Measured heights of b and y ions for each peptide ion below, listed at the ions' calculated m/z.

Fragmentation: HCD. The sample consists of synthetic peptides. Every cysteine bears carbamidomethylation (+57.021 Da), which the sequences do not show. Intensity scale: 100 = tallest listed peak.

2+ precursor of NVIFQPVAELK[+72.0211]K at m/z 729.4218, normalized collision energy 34
147.113	7	y1+
214.119	100	b2+
327.203	46	b3+
347.229	24	y2+
428.761	3	y7++
460.313	17	y3+
474.271	6	b4+
589.356	11	y4+
602.330	1	b5+
660.393	19	y5+
759.461	3	y6+
856.514	92	y7+
984.572	8	y8+
1131.641	32	y9+
1244.725	15	y10+

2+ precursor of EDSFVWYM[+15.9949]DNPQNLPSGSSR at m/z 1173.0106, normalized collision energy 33
175.119	37	y1+
262.151	8	y2+
349.183	10	y3+
590.289	100	y6+
703.373	28	y7+
817.416	15	y8+
1042.528	51	y10+
1156.571	27	y11+
1271.597	13	y12+

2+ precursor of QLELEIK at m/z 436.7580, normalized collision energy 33
147.113	100	y1+
242.150	39	b2+
260.197	6	y2+
389.239	62	y3+
484.277	11	b4+
502.324	30	y4+

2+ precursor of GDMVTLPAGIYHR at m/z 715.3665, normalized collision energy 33
175.119	35	y1+
304.096	22	b3+
312.178	4	y2+
403.165	17	b4+
407.222	12	y7++
475.241	5	y3+
504.212	6	b5+
645.347	8	y5+
716.384	16	y6+
813.437	100	y7+
926.521	15	y8+
1027.568	22	y9+
1126.637	3	y10+

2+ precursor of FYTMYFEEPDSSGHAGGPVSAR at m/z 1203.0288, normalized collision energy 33
175.119	18	y1+
311.139	35	b2+
333.188	5	y3+
412.187	40	b3+
529.309	10	y5+
541.771	6	y12++
543.227	5	b4+
586.331	9	y6+
643.352	23	y7+
647.810	13	y14++
714.389	19	y8+
851.448	9	y9+
908.470	12	y10+
995.502	7	y11+
1082.534	43	y12+
1197.561	9	y13+
1294.613	100	y14+
1423.656	27	y15+
1552.699	22	y16+
1699.767	17	y17+
1862.830	6	y18+

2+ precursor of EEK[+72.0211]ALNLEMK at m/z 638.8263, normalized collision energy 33
147.113	17	y1+
259.092	4	b2+
278.153	9	y2+
459.209	16	b3+
530.246	8	b4+
634.323	100	y5+
643.330	6	b5+
747.407	81	y6+
818.444	57	y7+

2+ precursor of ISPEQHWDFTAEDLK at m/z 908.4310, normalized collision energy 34
147.113	100	y1+
201.123	22	b2+
260.197	100	y2+
298.176	16	b3+
375.224	31	y3+
504.266	16	y4+
575.304	23	y5+
631.296	21	y10++
676.351	24	y6+
692.336	15	b6+
808.373	29	y13++
823.420	34	y7+
851.889	13	y14++
878.416	9	b7+
938.447	56	y8+
1124.526	77	y9+
1140.511	12	b9+
1261.585	45	y10+
1556.665	13	b13+

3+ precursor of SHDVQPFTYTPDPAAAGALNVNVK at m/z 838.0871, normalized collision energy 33
147.113	43	y1+
225.098	48	b2+
284.130	6	b5++
340.125	33	b3+
360.224	27	y3+
439.194	34	b4+
456.714	7	b8++
459.293	11	y4+
562.825	22	y12++
567.252	89	b5+
573.336	19	y5+
686.420	16	y6+
719.388	100	y15++
811.373	10	b7+
814.478	76	y8+
885.515	44	y9+
912.421	11	b8+
956.552	26	y10+
1027.589	16	y11+
1087.068	9	y21++
1124.642	32	y12+
1176.532	16	b10+
1239.669	8	y13+
1336.722	34	y14+
1388.612	10	b12+

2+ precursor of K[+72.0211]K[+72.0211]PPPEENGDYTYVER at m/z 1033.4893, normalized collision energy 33
175.119	22	y1+
401.239	14	b2+
736.320	26	y12++
784.847	100	y13++
830.404	30	y6+
833.373	81	y14++
1245.538	15	y10+
1471.634	30	y12+
1568.686	22	y13+
1665.739	56	y14+

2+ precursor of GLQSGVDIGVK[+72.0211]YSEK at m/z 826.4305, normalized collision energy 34
147.113	24	y1+
171.113	44	b2+
276.155	9	y2+
299.171	26	b3+
363.187	54	y3+
386.203	9	b4+
443.225	6	b5+
526.251	75	y4+
542.293	5	b6+
657.320	4	b7+
726.367	77	y5+
825.435	17	y6+
827.426	13	b9+
882.457	100	y7+
995.541	43	y8+
1110.568	79	y9+
1209.636	18	y10+
1266.658	32	y11+
1353.690	45	y12+

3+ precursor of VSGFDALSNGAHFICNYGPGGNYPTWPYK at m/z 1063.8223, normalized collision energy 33
147.113	20	y1+
187.108	21	b2+
244.129	9	b3+
310.176	17	y2+
407.229	100	y3+
593.308	26	y4+
640.309	17	y11++
791.409	60	y6+
887.388	7	y15++
954.472	14	y7+
1125.536	8	y9+
1182.558	7	y10+
1279.611	33	y11+
1303.607	7	b13+
1336.632	29	y12+
1499.695	7	y13+

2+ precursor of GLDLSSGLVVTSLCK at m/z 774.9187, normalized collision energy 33
147.113	16	y1+
171.113	45	b2+
286.140	100	b3+
307.143	40	y2+
399.224	6	b4+
420.228	16	y3+
486.256	6	b5+
507.260	33	y4+
573.288	4	b6+
608.307	52	y5+
630.309	5	b7+
707.376	57	y6+
743.393	3	b8+
806.444	39	y7+
842.462	3	b9+
919.528	9	y8+
976.550	41	y9+
1063.582	53	y10+
1150.614	69	y11+
1263.698	8	y12+
1378.725	8	y13+

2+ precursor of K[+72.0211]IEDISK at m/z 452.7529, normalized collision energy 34
147.113	49	y1+
296.153	3	y5++
314.207	13	b2+
347.229	100	y3+
443.250	11	b3+
462.256	35	y4+
558.277	14	b4+
591.298	71	y5+
704.383	73	y6+

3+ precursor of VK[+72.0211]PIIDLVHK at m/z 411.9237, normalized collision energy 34
147.113	13	y1+
284.172	60	y2+
300.192	100	b2+
383.240	17	y3+
397.245	13	b3+
467.790	5	y8++
496.324	10	y4+
510.329	23	b4+
611.351	25	y5+
724.435	20	y6+
837.519	7	y7+